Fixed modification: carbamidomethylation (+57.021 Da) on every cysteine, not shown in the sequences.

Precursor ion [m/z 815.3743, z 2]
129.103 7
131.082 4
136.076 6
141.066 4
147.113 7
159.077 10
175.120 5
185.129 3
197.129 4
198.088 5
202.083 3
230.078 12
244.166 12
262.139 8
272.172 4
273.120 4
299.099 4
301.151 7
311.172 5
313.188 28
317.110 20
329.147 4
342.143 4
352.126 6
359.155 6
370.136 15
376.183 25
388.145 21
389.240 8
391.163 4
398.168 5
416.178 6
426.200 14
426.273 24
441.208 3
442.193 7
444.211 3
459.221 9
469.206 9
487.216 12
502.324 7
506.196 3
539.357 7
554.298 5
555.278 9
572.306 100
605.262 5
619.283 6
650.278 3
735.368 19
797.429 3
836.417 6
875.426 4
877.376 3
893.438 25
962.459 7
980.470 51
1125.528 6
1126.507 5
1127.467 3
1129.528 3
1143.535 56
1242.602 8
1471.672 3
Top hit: ASGGDVYSGTYPVNDK
Confidence in the match: 0.99
Chemical formula: C70H104N18O27; Monoisotopic mass: 1628.7318 Da; Error: +1.4 ppm; Intensity explained: 76%; Backbone bonds with an ion: 12 of 15; Protein: ABC transporter glutamine-binding protein GlnH (glnH3, A0ABY3Z228); Residues: 34-49; Protein's organism: Streptomyces rimosus; Order not shown by the fragments: A1-S2, P12-V13
Assigned peaks: 147.113 (y1), 262.139 (y2), 376.183 (y3), 572.306 (y5), 735.368 (y6), 836.417 (y7), 893.438 (y8), 980.470 (y9), 1143.535 (y10), 1242.602 (y11), 1471.672 (y14), 159.077 (b2), 273.120 (b4), 388.145 (b5), 487.216 (b6), 650.278 (b7), 129.103 (y1-H2O), 359.155 (y3-NH3), 554.298 (y5-H2O), 555.278 (y5-NH3), 875.426 (y8-H2O), 962.459 (y9-H2O), 1125.528 (y10-H2O), 1126.507 (y10-NH3), 141.066 (b2-H2O), 198.088 (b3-H2O), 370.136 (b5-H2O), 469.206 (b6-H2O), 877.376 (b10-H2O), 131.082 (a2), 459.221 (a6), 197.129 (int(PV)), 202.083 (int(SGG)), 230.078 (int(ND)), 311.172 (int(PVN)), 317.110 (int(SGGD)), 329.147 (int(VND)), 426.200 (int(PVND)), 136.076 (Y immonium)

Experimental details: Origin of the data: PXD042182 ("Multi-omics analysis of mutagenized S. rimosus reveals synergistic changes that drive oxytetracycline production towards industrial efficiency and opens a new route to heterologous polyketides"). The sample under study is from Streptomyces rimosus subsp. rimosus. Sample conditions: material: cells. Protease for the digest: trypsin. Spectra were acquired on Q Exactive HF. Note that fragments of known charge are reported as if singly charged.